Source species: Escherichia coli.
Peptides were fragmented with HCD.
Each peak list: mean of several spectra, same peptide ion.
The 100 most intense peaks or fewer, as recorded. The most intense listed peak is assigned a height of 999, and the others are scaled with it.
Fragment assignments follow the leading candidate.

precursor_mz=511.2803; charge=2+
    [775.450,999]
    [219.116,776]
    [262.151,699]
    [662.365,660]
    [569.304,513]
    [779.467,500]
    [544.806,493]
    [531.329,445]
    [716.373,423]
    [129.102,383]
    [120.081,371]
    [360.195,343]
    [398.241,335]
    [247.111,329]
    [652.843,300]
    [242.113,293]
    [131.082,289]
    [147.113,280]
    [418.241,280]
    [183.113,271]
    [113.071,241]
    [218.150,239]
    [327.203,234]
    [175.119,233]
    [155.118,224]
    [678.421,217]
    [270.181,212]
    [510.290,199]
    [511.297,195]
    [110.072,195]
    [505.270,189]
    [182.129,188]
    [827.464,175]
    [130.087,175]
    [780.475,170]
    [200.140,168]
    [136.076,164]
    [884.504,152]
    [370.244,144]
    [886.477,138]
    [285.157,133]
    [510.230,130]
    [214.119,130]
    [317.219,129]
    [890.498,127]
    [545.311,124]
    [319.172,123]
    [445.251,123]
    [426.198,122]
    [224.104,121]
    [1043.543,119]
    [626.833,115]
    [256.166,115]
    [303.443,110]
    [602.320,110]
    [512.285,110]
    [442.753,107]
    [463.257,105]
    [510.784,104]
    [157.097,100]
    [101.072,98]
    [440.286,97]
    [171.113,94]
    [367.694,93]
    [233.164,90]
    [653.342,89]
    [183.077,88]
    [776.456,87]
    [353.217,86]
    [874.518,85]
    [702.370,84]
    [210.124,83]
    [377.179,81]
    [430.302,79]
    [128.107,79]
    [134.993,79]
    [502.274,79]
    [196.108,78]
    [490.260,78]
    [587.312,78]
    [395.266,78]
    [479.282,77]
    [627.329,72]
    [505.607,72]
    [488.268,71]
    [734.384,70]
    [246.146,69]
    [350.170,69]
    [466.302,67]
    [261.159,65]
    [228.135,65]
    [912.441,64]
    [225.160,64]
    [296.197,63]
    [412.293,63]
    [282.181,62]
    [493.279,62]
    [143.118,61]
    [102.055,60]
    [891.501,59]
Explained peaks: 175.119 -> y1, 319.172 -> y3, 418.241 -> y4, 531.329 -> y5, 662.365 -> y6, 775.450 -> y7, 874.518 -> y8, 247.111 -> b2, 360.195 -> b3, 183.113 -> b2-CH4SO, 296.197 -> b3-CH4SO, 219.116 -> a2, 479.282 -> prec-CH4SO++, 502.274 -> prec-H2O++, 776.456 -> y7 13C
Potential peptides:
1) M(ox)VLMIVSGR	very strong, 99%
Modifications: oxidation on M1; Elemental formula: C43H80N12O12S2; Theoretical neutral mass: 1020.5460 Da; Bonds covered: 7 of 8; From protein: RNase adapter protein RapZ (rapZ, P0A894); Location: 1-9